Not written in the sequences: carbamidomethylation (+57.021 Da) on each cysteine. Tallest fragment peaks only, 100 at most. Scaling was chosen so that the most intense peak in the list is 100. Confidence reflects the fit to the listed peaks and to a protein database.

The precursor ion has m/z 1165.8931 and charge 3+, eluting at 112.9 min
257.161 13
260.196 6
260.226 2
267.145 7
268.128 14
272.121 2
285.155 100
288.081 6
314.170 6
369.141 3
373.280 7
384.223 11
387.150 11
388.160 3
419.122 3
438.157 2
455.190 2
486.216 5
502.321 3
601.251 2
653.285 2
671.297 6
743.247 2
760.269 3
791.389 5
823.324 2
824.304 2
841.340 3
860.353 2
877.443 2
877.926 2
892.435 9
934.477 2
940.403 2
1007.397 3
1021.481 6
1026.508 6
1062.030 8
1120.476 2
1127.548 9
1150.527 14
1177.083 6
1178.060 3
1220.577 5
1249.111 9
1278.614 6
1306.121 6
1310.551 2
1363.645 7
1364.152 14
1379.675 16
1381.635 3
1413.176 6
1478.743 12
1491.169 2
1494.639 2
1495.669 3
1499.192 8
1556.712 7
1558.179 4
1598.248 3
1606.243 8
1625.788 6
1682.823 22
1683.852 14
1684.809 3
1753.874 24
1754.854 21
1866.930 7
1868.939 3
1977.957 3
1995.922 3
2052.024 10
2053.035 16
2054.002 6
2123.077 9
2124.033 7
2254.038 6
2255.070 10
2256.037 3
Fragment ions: 260.20 [y2], 373.28 [y3], 502.32 [y4], 791.39 [y6], 892.44 [y7], 1021.48 [y8], 1150.53 [y9], 1278.61 [y10], 1379.68 [y11], 1478.74 [y12], 1625.79 [y13], 1682.82 [y14], 1753.87 [y15], 877.44 [y15++], 1866.93 [y16], 2052.02 [y18], 1026.51 [y18++], 2123.08 [y19], 1062.03 [y19++], 1127.55 [y20++], 1177.08 [y21++], 1220.58 [y22++], 1249.11 [y23++], 1306.12 [y24++], 1363.65 [y25++], 1413.18 [y26++], 1499.19 [y28++], 1556.71 [y29++], 1606.24 [y30++], 285.16 [b3], 384.22 [b4], 671.30 [b7], 1977.96 [y17-NH3], 267.15 [b3-H2O], 268.13 [b3-NH3], 653.29 [b7-H2O], 257.16 [a3], 272.12 [internal VDG], 288.08 [internal DGD], 314.17 [internal VVD], 387.15 [internal VDGD], 388.16 [internal MAGQ], 419.12 [internal CEE], 1364.15 [y25++ isotope], 2053.04 [y18 isotope]
Top candidate: NAVVDGDVDNGSVMAGQIAGFVTKEETCEEILK, 0.99
Modified residues: only the fixed ones
Chemical formula: C147H239N39O55S2
Error: +0.8 ppm
Intensity explained: 77%
Protein: Probable nitronate monooxygenase (fabK, A0AAX1K2D7)
Position in protein: 267-299
Organism: Streptococcus mutans
Observed mass: 3494.657 Da
Residues the ladder does not order: N1-V3, G6-D7, G16-Q17, C28-E29, L32-K33

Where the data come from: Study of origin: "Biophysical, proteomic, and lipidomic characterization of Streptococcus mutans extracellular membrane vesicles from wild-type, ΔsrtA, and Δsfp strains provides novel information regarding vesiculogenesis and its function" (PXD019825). In terms of species, the sample is from Streptococcus mutans serotype C. Recorded for this sample: material: cytoplasmic membrane; medium: Terleckyj defined medium; genotype: srtA deletion. The proteins underwent trypsin digestion. Instrument: Q Exactive HF.